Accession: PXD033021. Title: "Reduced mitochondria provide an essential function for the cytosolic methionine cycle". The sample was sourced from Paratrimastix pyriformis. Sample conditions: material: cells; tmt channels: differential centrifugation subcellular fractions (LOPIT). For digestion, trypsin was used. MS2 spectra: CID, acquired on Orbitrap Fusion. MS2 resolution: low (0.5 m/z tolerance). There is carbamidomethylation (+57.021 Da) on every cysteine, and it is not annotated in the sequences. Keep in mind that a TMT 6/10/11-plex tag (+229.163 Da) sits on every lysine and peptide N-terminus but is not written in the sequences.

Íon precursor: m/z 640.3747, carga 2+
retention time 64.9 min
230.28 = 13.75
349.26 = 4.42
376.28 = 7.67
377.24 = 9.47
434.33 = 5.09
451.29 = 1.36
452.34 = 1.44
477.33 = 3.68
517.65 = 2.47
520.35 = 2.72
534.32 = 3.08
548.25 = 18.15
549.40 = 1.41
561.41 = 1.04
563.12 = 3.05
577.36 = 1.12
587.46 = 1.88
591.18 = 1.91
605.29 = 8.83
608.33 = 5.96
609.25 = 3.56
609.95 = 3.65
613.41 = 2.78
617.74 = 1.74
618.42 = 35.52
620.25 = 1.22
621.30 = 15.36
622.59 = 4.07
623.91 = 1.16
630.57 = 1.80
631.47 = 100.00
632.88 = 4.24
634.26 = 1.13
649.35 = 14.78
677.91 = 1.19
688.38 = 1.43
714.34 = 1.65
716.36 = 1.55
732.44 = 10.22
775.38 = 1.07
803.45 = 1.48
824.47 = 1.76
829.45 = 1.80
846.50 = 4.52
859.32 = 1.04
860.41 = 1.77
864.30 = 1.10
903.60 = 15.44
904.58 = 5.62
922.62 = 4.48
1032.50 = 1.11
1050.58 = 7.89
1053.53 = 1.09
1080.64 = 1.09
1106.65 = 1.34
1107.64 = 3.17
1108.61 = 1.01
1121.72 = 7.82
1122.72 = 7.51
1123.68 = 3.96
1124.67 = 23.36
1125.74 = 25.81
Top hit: FGNTPGTK (99%)
Calculated monoisotopic mass: 1278.7338 Da; Intensity explained: 28%; Species: Paratrimastix pyriformis; Neutral mass: 1278.735 Da; Order not fixed by the main ion series: none
Peak identities:
376.28  y1
477.33  y2
534.32  y3
732.44  y5
846.50  y6
903.60  y7
377.24  b1
434.33  b2
548.25  b3
649.35  b4
803.45  b6
613.41  y4-H2O
349.26  a1
520.35  a3
621.30  a4
549.40  b3 M+1